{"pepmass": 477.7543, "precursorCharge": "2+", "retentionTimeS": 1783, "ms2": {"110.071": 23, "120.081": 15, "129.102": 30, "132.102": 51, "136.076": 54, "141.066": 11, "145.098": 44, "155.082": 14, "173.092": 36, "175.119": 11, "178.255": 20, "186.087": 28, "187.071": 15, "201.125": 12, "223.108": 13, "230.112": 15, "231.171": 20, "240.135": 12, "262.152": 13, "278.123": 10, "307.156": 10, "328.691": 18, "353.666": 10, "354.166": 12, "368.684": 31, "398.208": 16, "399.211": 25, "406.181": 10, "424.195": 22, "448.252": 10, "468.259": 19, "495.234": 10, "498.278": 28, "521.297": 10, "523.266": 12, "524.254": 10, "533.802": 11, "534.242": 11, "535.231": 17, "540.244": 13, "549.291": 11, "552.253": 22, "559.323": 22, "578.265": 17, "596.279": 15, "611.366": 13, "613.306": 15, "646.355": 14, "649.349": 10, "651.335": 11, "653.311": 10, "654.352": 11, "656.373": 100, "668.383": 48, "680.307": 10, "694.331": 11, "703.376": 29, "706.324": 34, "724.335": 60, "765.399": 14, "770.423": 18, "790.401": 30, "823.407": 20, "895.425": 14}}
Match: ATQGHTQVL, 99%
Calculated monoisotopic mass: 953.4930 Da | Intensity explained: 31% | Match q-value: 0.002 | From protein: Ribosome biogenesis protein BOP1 (BOP1, Q14137) | Residues: 554-562 | Taxon: Homo sapiens | Residues whose order the peaks leave open: A1-T2, G4-H5
Ion assignments: 724.335: b7, 132.102: y1, 145.098: a2, 173.092: b2, 706.324: b7-H2O, 110.071: immonium H, 424.195: int(TQGH), 231.171: y2, 823.407: b8, 578.265: b6-H2O, 596.279: b6, 155.082: b2-H2O, 765.399: y7-NH3, 654.352: y6, 353.666: b7-H2O²⁺, 495.234: b5

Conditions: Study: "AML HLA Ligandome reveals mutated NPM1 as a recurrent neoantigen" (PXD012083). The sample comes from Homo sapiens. Sample conditions: clinical group: acute myeloid leukemia; extract: HLA-bound peptides (immunoprecipitation). No enzymatic digestion preceded the measurement of these peptides. These are HCD spectra.